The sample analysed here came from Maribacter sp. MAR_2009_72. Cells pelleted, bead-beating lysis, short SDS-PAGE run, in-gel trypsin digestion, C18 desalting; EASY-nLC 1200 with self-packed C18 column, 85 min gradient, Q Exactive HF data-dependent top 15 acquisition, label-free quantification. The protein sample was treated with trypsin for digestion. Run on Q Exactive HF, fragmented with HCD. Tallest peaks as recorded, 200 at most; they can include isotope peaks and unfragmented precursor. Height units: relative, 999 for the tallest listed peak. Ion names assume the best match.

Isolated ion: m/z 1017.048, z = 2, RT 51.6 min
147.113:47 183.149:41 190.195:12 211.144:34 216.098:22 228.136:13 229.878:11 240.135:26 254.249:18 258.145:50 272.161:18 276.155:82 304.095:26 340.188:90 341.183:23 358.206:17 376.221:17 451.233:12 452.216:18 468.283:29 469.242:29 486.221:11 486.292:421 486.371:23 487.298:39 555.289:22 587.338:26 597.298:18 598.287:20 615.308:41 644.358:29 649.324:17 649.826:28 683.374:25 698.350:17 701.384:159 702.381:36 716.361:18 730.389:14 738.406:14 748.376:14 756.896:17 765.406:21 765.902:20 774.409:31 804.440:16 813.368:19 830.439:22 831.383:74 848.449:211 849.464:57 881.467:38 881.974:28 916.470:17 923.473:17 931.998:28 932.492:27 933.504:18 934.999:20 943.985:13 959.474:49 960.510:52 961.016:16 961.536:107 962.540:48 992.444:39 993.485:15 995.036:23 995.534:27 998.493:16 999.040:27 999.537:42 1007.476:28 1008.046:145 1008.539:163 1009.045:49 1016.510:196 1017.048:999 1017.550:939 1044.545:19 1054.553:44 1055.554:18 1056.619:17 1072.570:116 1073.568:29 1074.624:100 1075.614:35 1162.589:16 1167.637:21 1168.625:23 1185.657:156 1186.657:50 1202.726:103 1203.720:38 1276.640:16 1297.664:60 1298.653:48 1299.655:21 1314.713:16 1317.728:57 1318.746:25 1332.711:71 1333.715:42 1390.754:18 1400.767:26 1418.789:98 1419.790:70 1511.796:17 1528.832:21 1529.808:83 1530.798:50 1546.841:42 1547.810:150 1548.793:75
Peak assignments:
1017.048 → precursor 2+
1017.550 → precursor 2+ M+1
486.292 → y4
848.449 → y8
1008.539 → precursor-H2O 2+ M+1
701.384 → y7
1185.657 → b11
1547.810 → b15
1008.046 → precursor-H2O 2+
1072.570 → b10
961.536 → y9
1202.726 → y11
1074.624 → y10
1418.789 → y13
340.188 → int(PLE)
1529.808 → b15-H2O
276.155 → y2
831.383 → b8
1332.711 → b12
1419.790 → y13 M+1
1317.728 → y12
960.510 → y18 2+
1530.798 → b15-H2O M+1
1186.657 → b11 M+1
258.145 → y2-H2O
959.474 → b9
1009.045 → precursor-H2O 2+ M+2
962.540 → y9 M+1
147.113 → y1
1054.553 → b10-H2O
1333.715 → b12 M+1
1546.841 → y14
183.149 → int(PL-CO)
615.308 → b6
487.298 → y4 M+1
881.467 → y16 2+
1203.720 → y11 M+1
211.144 → int(PL)
774.409 → b15 2+
1073.568 → b10 M+1
469.242 → b5-H2O
644.358 → y6
468.283 → y4-H2O
931.998 → y17 2+
881.974 → y16 2+ M+1
932.492 → y17 2+ M+1
1400.767 → y13-H2O
587.338 → y5
683.374 → y7-H2O
341.183 → b4-H2O
1168.625 → b11-NH3
830.439 → y8-H2O
216.098 → int(SQ)
765.406 → b15-H2O 2+
1528.832 → y14-H2O
1167.637 → b11-H2O
934.999 → b18-H2O 2+
765.902 → b15-H2O 2+ M+1
598.287 → b6-NH3
813.368 → b8-H2O
597.298 → b6-H2O
272.161 → b3
1055.554 → b10-H2O M+1
716.361 → b7
1056.619 → y10-H2O
923.473 → y17-NH3 2+
698.350 → b7-H2O
1314.713 → b12-H2O
961.016 → y18 2+ M+1
943.985 → b18 2+
Assignment: LGTSQQTDKLIFGGTPLEK
Reliability: 99%
Elemental formula: C90H149N23O30
Calculated monoisotopic mass: 2032.0841 Da
Intensity explained: 83%
Cleavages seen: 16 of 18
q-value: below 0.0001
Order taken from the database: S4-Q5, P16-L17